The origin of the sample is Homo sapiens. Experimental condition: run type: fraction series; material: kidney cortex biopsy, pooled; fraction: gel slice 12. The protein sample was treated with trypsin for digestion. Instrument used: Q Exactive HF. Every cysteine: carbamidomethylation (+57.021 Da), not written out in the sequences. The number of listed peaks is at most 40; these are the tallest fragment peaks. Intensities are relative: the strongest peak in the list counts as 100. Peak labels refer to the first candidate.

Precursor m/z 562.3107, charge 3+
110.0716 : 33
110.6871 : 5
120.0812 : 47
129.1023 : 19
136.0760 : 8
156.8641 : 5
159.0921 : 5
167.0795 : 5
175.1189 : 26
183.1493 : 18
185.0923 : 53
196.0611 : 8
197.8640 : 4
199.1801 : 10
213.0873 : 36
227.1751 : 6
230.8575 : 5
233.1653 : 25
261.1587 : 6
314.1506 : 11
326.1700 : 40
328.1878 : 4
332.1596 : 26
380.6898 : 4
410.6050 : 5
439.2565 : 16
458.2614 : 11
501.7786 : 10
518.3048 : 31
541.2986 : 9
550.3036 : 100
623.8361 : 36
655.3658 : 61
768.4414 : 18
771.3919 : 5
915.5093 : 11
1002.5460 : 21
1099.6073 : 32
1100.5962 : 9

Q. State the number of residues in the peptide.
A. It contains 14 residues.

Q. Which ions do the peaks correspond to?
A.
110.0716 → H immonium
120.0812 → F immonium
175.1189 → y1
185.0923 → a2
199.1801 → int IL-CO
213.0873 → b2
227.1751 → int IL
233.1653 → int LF-CO
261.1587 → int LF
314.1506 → int FPS-H2O
326.1700 → b3
328.1878 → y5^2+
332.1596 → int FPS
439.2565 → b4
458.2614 → y7^2+
501.7786 → y8^2+
518.3048 → y4
541.2986 → y9-H2O^2+
550.3036 → y9^2+
623.8361 → y10^2+
655.3658 → y5
768.4414 → y6
915.5093 → y7
1002.5460 → y8
1099.6073 → y9

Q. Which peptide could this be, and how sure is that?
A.
* DPILFPSFIHSQKR (near certain, 99%)

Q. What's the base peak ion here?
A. The identity of the m/z 550.3036 peak is y9^2+: the last 9 residues (PSFIHSQKR), charge 2+.

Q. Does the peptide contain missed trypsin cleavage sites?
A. The count is 1, after K13.

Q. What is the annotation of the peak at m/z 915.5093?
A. At m/z 915.5093: y7, corresponding to the last 7 residues (FIHSQKR), charge 1+.